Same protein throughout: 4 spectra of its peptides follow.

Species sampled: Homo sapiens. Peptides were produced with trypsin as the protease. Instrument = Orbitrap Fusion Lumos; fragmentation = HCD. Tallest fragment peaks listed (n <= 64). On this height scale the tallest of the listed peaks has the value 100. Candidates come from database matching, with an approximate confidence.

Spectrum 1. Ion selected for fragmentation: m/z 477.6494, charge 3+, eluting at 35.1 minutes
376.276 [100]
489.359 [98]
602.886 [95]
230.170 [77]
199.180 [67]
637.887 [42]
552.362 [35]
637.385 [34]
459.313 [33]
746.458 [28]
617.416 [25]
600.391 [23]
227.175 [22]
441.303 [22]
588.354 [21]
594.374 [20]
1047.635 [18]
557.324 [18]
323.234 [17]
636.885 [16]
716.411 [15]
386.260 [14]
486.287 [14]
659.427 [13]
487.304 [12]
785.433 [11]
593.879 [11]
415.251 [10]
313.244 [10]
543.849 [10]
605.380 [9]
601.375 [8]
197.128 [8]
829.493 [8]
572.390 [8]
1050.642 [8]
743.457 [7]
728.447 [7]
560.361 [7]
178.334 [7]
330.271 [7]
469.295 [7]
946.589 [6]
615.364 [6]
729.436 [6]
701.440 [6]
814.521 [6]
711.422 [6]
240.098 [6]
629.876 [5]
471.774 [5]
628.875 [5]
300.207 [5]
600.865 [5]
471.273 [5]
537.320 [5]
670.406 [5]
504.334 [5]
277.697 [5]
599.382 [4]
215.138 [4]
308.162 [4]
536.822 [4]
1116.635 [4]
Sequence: LLTK[TMT6plex]EQLK[TMT6plex]
How sure: 99%
Peak assignments: y1 at 376.28, y2 at 489.36, y3 at 617.42, y4 at 746.46, y5^2 at 552.36, y6^2 at 602.89, y7^2 at 659.43, b2 at 227.18, b5 at 814.52, y3-17 at 600.39, y4-18 at 728.45, y4-17 at 729.44, y5-17^2 at 543.85, y6-18^2 at 593.88, y6-17^2 at 594.37, a2 at 199.18, int. LT-18 at 197.13, int. LT at 215.14, int. TK[TMT6plex]-18 at 441.30, int. TK[TMT6plex] at 459.31, int. K[TMT6plex]E-18 at 469.30, int. K[TMT6plex]E at 487.30, int. TK[TMT6plex]E at 588.35, int. K[TMT6plex]EQ at 615.36, int. LTK[TMT6plex]E at 701.44, int. TK[TMT6plex]EQ at 716.41, tag ion at 230.17

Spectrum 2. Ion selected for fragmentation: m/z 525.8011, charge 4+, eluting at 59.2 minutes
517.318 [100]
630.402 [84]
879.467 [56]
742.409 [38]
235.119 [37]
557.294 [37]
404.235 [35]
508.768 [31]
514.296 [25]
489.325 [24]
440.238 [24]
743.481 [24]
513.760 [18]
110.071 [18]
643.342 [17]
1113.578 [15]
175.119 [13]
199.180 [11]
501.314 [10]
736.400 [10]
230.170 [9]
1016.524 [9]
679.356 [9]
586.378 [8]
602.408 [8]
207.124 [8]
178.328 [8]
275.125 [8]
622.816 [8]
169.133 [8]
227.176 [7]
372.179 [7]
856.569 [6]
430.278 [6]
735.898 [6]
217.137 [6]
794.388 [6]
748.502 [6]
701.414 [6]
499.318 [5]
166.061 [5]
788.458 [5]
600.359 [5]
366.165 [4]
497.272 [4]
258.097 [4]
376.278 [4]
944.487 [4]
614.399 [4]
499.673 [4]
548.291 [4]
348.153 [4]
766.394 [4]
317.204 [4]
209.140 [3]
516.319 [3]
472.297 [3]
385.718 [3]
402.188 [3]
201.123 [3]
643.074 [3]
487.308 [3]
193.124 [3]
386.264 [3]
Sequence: [TMT6plex]-SSLIILMPHHVEPLER
How sure: 99%
Peak assignments: y1 at 175.12, y4 at 514.30, y5 at 643.34, y6 at 742.41, y7 at 879.47, y7^2 at 440.24, y8 at 1016.52, y8^2 at 508.77, y9 at 1113.58, y9^2 at 557.29, y10^2 at 622.82, y11^2 at 679.36, y12^2 at 735.90, b1 at 317.20, b2 at 404.24, b3 at 517.32, b4 at 630.40, b5 at 743.48, b6 at 856.57, y4-17 at 497.27, y9-18^2 at 548.29, a3 at 489.33, a4 at 602.41, int. LI-28 at 199.18, int. SL at 201.12, int. PH-28 at 207.12, int. LI at 227.18, int. PH at 235.12, int. HH at 275.13, int. PHH at 372.18, Imm-H at 110.07, tag ion at 230.17, y12^2+i at 736.40

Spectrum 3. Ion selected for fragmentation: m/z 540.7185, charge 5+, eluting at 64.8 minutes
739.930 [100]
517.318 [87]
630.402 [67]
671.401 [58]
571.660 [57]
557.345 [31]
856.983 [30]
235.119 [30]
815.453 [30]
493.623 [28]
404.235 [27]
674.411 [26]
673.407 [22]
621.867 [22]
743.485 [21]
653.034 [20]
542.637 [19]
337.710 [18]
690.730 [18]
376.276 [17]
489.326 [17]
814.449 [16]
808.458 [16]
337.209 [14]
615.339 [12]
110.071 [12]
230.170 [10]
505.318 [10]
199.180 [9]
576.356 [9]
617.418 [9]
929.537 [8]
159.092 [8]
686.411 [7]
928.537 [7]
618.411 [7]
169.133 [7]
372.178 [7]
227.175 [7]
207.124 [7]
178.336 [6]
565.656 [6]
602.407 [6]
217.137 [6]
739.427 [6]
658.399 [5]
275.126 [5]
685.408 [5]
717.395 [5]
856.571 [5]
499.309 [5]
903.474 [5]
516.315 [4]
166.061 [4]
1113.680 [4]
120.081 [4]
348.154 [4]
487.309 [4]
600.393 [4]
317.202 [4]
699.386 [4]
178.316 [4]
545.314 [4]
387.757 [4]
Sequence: [TMT6plex]-SSLIILMPHHVEPLERLEK[TMT6plex]
How sure: 99%
Peak assignments: y1 at 376.28, y2 at 505.32, y4^2 at 387.76, y7 at 1113.68, y7^2 at 557.35, y8^2 at 621.87, y9^2 at 671.40, y10^2 at 739.93, y10^3 at 493.62, y11^2 at 808.46, y12^2 at 856.98, y12^3 at 571.66, y13^3 at 615.34, y14^3 at 653.03, y15^3 at 690.73, b1 at 317.20, b2 at 404.24, b3 at 517.32, b4 at 630.40, b5 at 743.49, b6 at 856.57, y2-18 at 487.31, y3-18 at 600.39, b3-18 at 499.31, a3 at 489.33, a4 at 602.41, int. LI-28 at 199.18, int. PH-28 at 207.12, int. LI at 227.18, int. PH at 235.12, int. HH at 275.13, int. PHH at 372.18, Imm-H at 110.07, tag ion at 230.17

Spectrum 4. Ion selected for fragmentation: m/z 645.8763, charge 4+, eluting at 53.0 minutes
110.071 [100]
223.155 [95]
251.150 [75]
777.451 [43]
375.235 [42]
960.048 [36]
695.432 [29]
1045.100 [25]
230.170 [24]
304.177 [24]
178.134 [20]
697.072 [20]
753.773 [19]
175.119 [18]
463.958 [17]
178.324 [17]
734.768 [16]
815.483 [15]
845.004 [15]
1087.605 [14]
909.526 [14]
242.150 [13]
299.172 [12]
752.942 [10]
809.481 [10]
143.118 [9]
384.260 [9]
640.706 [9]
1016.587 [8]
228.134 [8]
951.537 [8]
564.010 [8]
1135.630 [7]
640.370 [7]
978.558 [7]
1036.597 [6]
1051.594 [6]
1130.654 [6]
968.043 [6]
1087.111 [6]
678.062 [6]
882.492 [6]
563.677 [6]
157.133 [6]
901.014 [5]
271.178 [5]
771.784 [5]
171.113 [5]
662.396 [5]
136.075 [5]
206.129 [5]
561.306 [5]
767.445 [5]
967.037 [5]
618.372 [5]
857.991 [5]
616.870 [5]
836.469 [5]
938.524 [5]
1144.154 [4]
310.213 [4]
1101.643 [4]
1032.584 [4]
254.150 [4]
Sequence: HLAGLGLTEAIDK[TMT6plex]NK[TMT6plex]ADLSR
How sure: 99%
Peak assignments: y1 at 175.12, y3 at 375.24, y5 at 561.31, y7 at 1032.58, y8^2 at 695.43, y8^3 at 463.96, y9^2 at 752.94, y10^2 at 809.48, y11^2 at 845.00, y11^3 at 563.68, y12^2 at 909.53, y13^2 at 960.05, y13^3 at 640.37, y14^2 at 1016.59, y14^3 at 678.06, y15^2 at 1045.10, y15^3 at 697.07, y16^2 at 1101.64, y16^3 at 734.77, y17^3 at 753.77, y18^3 at 777.45, b2 at 251.15, b7 at 662.40, y12-17^2 at 901.01, y13-17^2 at 951.54, y15-17^2 at 1036.60, b3-18 at 304.18, a2 at 223.16, int. GL-28 at 143.12, int. GL at 171.11, int. GLG at 228.13, int. LAG at 242.15, int. AGLG at 299.17, Imm-H at 110.07, tag ion at 230.17, y11^3+i at 564.01, y13^3+i at 640.71

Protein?
Serpin H1 (SERPINH1, P50454).

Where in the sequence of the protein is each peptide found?
SSLIILMPHHVEPLER (265-280), SSLIILMPHHVEPLERLEK (265-283), LLTKEQLK (284-291), HLAGLGLTEAIDKNKADLSR (320-339).

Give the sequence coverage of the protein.
Sequence coverage is 11% (47 of 418 residues).